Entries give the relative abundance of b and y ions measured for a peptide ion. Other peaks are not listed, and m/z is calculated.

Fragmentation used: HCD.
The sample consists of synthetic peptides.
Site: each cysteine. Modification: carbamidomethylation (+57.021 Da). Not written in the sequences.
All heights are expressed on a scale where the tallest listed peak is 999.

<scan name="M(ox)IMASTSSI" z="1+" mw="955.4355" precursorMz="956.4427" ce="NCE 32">
<mz_array>219.134 261.127 392.167 463.204 550.236</mz_array>
<intensity_array>60 801 999 215 78</intensity_array>
<label>"y2+" "b2+" "b3+" "b4+" "b5+"</label>
</scan>

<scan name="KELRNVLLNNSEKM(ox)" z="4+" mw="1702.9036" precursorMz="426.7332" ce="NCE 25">
<mz_array>166.053 255.615 258.145 294.148 312.637 322.875 370.724 371.229 398.903 423.191 427.266 427.914 483.808 510.223 540.830 597.851 624.266 641.367 641.373 740.441 853.525</mz_array>
<intensity_array>196 93 23 180 30 14 320 89 17 326 999 37 499 248 495 273 85 30 30 24 46</intensity_array>
<label>"y1+" "y4++" "b2+" "y2+" "y5++" "b8+++" "b6++" "b3+" "b10+++" "y3+" "b7++" "b11+++" "b8++" "y4+" "b9++" "b10++" "y5+" "b11++" "b5+" "b6+" "b7+"</label>
</scan>

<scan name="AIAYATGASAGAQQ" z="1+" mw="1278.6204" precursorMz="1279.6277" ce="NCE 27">
<mz_array>185.128 256.166 275.135 346.172 403.194 419.229 474.231 490.266 561.263 591.314 632.300 648.335 689.321 719.372 790.369 806.404 861.406 877.441 934.463 1005.500 1024.469 1095.506 1133.559</mz_array>
<intensity_array>37 131 294 72 169 194 287 239 749 289 243 468 511 999 579 567 377 344 545 637 280 166 335</intensity_array>
<label>"b2+" "b3+" "y2+" "y3+" "y4+" "b4+" "y5+" "b5+" "y6+" "b6+" "y7+" "b7+" "y8+" "b8+" "y9+" "b9+" "y10+" "b10+" "b11+" "b12+" "y11+" "y12+" "b13+"</label>
</scan>